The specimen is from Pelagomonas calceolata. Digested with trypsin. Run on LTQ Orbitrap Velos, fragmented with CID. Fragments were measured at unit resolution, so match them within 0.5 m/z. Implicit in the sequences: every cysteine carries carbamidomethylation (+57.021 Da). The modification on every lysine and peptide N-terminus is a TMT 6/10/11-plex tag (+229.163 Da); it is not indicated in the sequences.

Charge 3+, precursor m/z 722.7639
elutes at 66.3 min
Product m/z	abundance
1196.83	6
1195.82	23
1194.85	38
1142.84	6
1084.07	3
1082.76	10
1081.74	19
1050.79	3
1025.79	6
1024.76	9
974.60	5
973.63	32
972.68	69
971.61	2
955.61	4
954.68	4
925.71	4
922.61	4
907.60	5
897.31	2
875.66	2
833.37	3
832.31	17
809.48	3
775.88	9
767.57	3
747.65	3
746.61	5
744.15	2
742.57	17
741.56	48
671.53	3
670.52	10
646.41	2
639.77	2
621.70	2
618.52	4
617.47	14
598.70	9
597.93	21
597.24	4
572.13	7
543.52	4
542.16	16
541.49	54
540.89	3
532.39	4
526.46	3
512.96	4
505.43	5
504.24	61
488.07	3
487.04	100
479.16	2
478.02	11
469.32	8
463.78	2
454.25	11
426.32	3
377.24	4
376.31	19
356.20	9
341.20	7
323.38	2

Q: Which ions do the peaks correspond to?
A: y1 = 376.31, y1 13C = 377.24, y6 2+ = 487.04, y2 or b8-H2O 2+ = 504.24, b8 2+ = 512.96, b9 2+ = 541.49, y8 2+ = 572.13, b10 2+ = 597.93, y3 = 617.47, y3 13C = 618.52, b4 = 670.52, b4 13C = 671.53, b5 = 741.56, b5 13C = 742.57, y4 = 746.61, y4 13C = 747.65, b13 2+ = 775.88, b14 2+ = 832.31, y5 = 875.66, b7-H2O = 907.60, b7 = 925.71, y6-H2O = 954.68, y6 = 972.68, y6 13C = 973.63, b8 = 1024.76, b8 13C = 1025.79, b9 = 1081.74, b9 13C = 1082.76, y8 = 1142.84, b10 = 1194.85, b10 13C = 1195.82

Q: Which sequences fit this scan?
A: VVEIAPSVGLPEELQK - confident

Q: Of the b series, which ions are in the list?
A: b4, b5, b7, b8, b9, b10, b13 and b14.

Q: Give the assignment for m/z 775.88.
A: The peak at m/z 775.88 is assigned to b13 2+, which represents the first 13 residues (VVEIAPSVGLPEE), charge 2+.

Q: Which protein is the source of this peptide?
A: Pyruvate carboxylase (PCAL00307_LOCUS16848, A0A7S4A250), residues 266 to 281.

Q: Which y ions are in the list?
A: y1, y3, y4, y5, y6 and y8.